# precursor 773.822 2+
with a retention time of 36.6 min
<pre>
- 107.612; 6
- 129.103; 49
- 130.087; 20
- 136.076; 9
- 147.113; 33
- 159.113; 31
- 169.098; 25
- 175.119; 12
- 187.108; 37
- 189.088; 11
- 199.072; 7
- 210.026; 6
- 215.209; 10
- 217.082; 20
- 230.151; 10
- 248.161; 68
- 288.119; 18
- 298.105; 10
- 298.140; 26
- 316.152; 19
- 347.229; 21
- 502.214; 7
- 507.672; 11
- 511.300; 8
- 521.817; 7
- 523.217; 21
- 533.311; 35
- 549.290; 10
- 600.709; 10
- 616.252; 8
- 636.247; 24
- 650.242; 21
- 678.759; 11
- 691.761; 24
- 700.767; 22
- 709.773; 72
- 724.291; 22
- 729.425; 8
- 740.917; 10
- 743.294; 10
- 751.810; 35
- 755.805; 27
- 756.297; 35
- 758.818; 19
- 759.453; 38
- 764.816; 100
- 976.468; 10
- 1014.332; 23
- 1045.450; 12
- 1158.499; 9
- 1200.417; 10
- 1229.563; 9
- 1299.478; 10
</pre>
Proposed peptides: {"VSEADSSNADWVTK with a potassium ion in place of a proton (+37.956 Da); the site is not settled": "90%"}
Protein: Complement factor B (CFB, P00751); Location: 324-337; Observed mass: 1545.629 Da
Marked peaks:
y1-H2O 129.103
y1-NH3 130.087
y1 147.113
a2 159.113
b2-H2O 169.098
b2 187.108
int(SE-CO) 189.088
int(SE-H2O) 199.072
int(SE) 217.082
y2-H2O 230.151
y2 248.161
int(SEA) 288.119
b3-H2O 298.140
b3 316.152
y3 347.229
b5 502.214
y9^2 523.217
y4 533.311
y11^2 616.252
y13^2 724.291
parent-H2O^2 764.816
b10 1014.332
y9 1045.450
b11 1200.417
b12 1299.478

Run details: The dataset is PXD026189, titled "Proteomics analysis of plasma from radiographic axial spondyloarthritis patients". Species sampled: Homo sapiens. Conditions of this sample: material: depleted plasma; time: baseline; treatment: none (pre-treatment); clinical group: axial spondyloarthritis, non-responder. The proteins were cleaved with trypsin. The instrument used was Q Exactive HF.